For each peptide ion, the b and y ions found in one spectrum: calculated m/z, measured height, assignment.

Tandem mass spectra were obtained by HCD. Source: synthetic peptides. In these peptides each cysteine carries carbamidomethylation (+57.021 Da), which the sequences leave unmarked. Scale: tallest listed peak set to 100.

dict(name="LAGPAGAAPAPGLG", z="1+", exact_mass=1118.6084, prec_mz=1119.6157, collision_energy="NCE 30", peak_list=[
    (189.123,1,"y2"),
    (242.150,2,"b3"),
    (246.145,2,"y3"),
    (339.203,5,"b4"),
    (343.198,100,"y4"),
    (410.240,6,"b5"),
    (414.235,5,"y5"),
    (467.261,6,"b6"),
    (511.287,49,"y6"),
    (538.298,18,"b7"),
    (582.325,20,"y7"),
    (609.336,28,"b8"),
    (706.388,8,"b9"),
    (710.383,2,"y9"),
    (777.425,19,"b10"),
    (878.473,4,"y11"),
    (935.495,7,"y12"),
    (1006.532,1,"y13"),
    (1044.584,3,"b13")
])

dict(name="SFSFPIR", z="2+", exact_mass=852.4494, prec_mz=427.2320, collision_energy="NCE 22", peak_list=[
    (175.119,2,"y1"),
    (235.108,28,"b2"),
    (322.140,6,"b3"),
    (383.716,2,"y6++"),
    (385.256,23,"y3"),
    (532.324,14,"y4"),
    (619.356,100,"y5"),
    (766.425,1,"y6")
])

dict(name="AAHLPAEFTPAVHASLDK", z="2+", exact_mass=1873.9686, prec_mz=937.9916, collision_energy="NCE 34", peak_list=[
    (147.113,2,"y1"),
    (280.140,100,"b3"),
    (375.224,2,"y3"),
    (393.224,20,"b4"),
    (462.256,4,"y4"),
    (533.293,3,"y5"),
    (670.352,12,"y6"),
    (769.420,3,"y7"),
    (937.510,18,"y9"),
    (1038.558,3,"y10"),
    (1185.626,3,"y11"),
    (1314.669,3,"y12"),
    (1385.706,3,"y13"),
    (1482.759,30,"y14"),
    (1595.843,2,"y15")
])

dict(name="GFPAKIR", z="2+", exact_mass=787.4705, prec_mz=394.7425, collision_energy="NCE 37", peak_list=[
    (175.119,32,"y1"),
    (205.097,4,"b2"),
    (244.171,2,"y4++"),
    (288.203,12,"y2"),
    (292.698,38,"y5++"),
    (416.298,41,"y3"),
    (487.335,100,"y4"),
    (584.388,89,"y5")
])

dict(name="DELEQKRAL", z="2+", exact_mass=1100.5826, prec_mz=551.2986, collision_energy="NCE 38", peak_list=[
    (132.102,3,"y1"),
    (203.139,2,"y2"),
    (245.077,93,"b2"),
    (308.200,2,"y5++"),
    (358.161,10,"b3"),
    (359.240,22,"y3"),
    (372.722,10,"y6++"),
    (429.264,18,"y7++"),
    (450.233,5,"b7++"),
    (485.751,2,"b8++"),
    (487.335,32,"y4"),
    (493.785,4,"y8++"),
    (615.394,61,"y5"),
    (744.436,100,"y6"),
    (857.520,48,"y7")
])

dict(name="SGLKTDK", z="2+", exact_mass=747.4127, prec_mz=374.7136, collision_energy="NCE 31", peak_list=[
    (145.061,29,"b2"),
    (147.113,100,"y1"),
    (258.145,12,"b3"),
    (262.140,27,"y2"),
    (302.687,16,"y5++"),
    (331.198,51,"y6++"),
    (363.187,67,"y3"),
    (386.240,4,"b4"),
    (491.282,54,"y4"),
    (602.314,21,"b6"),
    (604.366,22,"y5"),
    (661.388,23,"y6")
])

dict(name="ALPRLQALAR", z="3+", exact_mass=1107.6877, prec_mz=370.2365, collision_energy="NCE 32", peak_list=[
    (175.119,18,"y1"),
    (185.128,6,"b2"),
    (246.156,5,"y2"),
    (359.240,5,"y3"),
    (414.264,4,"y7++"),
    (430.277,7,"y4"),
    (462.791,100,"y8++"),
    (519.333,1,"y9++"),
    (558.336,5,"y5"),
    (671.420,10,"y6"),
    (679.425,5,"b6"),
    (750.462,5,"b7")
])

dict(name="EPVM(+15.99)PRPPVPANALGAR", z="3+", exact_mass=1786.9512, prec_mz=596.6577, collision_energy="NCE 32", peak_list=[
    (175.119,8,"y1"),
    (227.103,2,"b2"),
    (303.178,7,"y3"),
    (385.219,53,"y8++"),
    (416.262,11,"y4"),
    (487.299,11,"y5"),
    (531.806,6,"y11++"),
    (601.342,35,"y6"),
    (609.857,3,"y12++"),
    (658.383,97,"y13++"),
    (672.379,28,"y7"),
    (731.901,29,"y14++"),
    (769.432,100,"y8"),
    (781.435,15,"y15++"),
    (868.500,2,"y9"),
    (965.553,3,"y10"),
    (1019.534,2,"b9"),
    (1062.605,9,"y11")
])